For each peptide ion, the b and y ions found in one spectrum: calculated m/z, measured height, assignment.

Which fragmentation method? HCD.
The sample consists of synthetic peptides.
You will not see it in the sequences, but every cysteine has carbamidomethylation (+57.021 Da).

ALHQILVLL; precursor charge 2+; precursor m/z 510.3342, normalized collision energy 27
132.102 / 0.245 y1
245.186 / 0.483 y2
338.711 / 0.070 b6^2
388.245 / 0.053 b7^2
450.246 / 0.086 b4
563.330 / 0.165 b5
676.414 / 0.411 b6
775.482 / 1.000 b7
888.567 / 0.185 b8

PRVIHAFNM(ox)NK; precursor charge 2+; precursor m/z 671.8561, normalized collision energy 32
147.113 / 0.591 y1
254.161 / 0.482 b2
261.156 / 0.630 y2
302.190 / 0.188 b5^2
337.708 / 0.356 b6^2
353.230 / 0.194 b3
408.191 / 0.225 y3
411.243 / 0.238 b7^2
466.314 / 0.739 b4
468.264 / 0.920 b8^2
522.234 / 0.289 y4
541.782 / 0.372 b9^2
545.279 / 0.038 y9^2
598.803 / 0.415 b10^2
603.373 / 1.000 b5
623.330 / 0.232 y10^2
669.302 / 0.200 y5
674.410 / 0.832 b6
740.340 / 0.287 y6
821.478 / 0.601 b7
877.398 / 0.241 y7
935.521 / 0.609 b8
1082.556 / 0.092 b9
1089.551 / 0.095 y9

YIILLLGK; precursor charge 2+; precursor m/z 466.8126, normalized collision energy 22
147.113 / 0.007 y1
204.134 / 0.089 y2
277.155 / 0.368 b2
317.218 / 0.090 y3
328.739 / 0.004 y6^2
385.281 / 0.008 y7^2
390.239 / 0.086 b3
430.302 / 0.112 y4
503.323 / 0.056 b4
543.386 / 0.152 y5
616.407 / 0.056 b5
656.471 / 1.000 y6
729.491 / 0.024 b6
769.555 / 0.097 y7

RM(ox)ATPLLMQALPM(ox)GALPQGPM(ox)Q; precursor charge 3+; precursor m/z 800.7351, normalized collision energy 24
147.076 / 0.224 y1
294.112 / 0.030 y2
391.165 / 0.137 y3
400.228 / 0.094 b7^2
448.186 / 0.219 y4
465.749 / 0.163 b8^2
476.229 / 0.040 b4
529.778 / 0.315 b9^2
565.296 / 1.000 b10^2
621.839 / 0.145 b11^2
670.365 / 0.040 b12^2
673.297 / 0.659 y6
686.365 / 0.059 b6
743.883 / 0.043 b13^2
786.381 / 0.088 y7
799.449 / 0.228 b7
807.912 / 0.124 b15^2
864.454 / 0.122 b16^2
930.490 / 0.110 b8
977.010 / 0.045 b18^2
1005.520 / 0.029 b19^2
1127.564 / 0.052 b21^2
1129.586 / 0.106 b10
1158.528 / 0.583 y11
1242.670 / 0.353 b11
1271.612 / 0.028 y12

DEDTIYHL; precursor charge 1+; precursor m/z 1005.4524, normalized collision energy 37
245.077 / 0.912 b2
269.161 / 1.000 y2
360.104 / 0.409 b3
432.224 / 0.188 y3
461.151 / 0.737 b4

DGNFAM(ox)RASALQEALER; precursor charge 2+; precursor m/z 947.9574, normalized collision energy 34
173.056 / 0.070 b2
175.119 / 1.000 y1
287.099 / 0.387 b3
304.162 / 0.067 y2
417.246 / 0.067 y3
434.167 / 0.104 b4
488.283 / 0.359 y4
505.204 / 0.045 b5
617.325 / 0.089 y5
622.341 / 0.111 y11^2
745.384 / 0.120 y6
890.444 / 0.039 y16^2
929.505 / 0.156 y8

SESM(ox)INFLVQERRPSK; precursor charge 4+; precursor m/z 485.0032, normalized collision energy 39
147.113 / 0.273 y1
215.138 / 0.078 y5^3
217.082 / 0.518 b2
234.145 / 0.108 y2
258.152 / 0.137 y6^3
304.114 / 0.304 b3
322.204 / 0.290 y5^2
331.198 / 0.127 y3
450.754 / 0.154 y7^2
451.149 / 0.202 b4
487.299 / 0.074 y4
500.288 / 1.000 y8^2
545.300 / 0.025 y13^3
556.830 / 0.815 y9^2
564.233 / 0.062 b5
630.365 / 0.713 y10^2
643.400 / 0.128 y5
687.386 / 0.678 y11^2
743.928 / 0.443 y12^2

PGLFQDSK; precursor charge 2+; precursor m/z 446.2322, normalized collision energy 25
147.113 / 0.099 y1
155.081 / 0.419 b2
234.145 / 1.000 y2
268.166 / 0.255 b3
349.172 / 0.104 y3
369.195 / 0.015 y6^2
415.234 / 0.084 b4
477.230 / 0.117 y4
543.293 / 0.049 b5
624.299 / 0.352 y5
658.320 / 0.586 b6
737.383 / 0.252 y6
745.352 / 0.032 b7
794.404 / 0.699 y7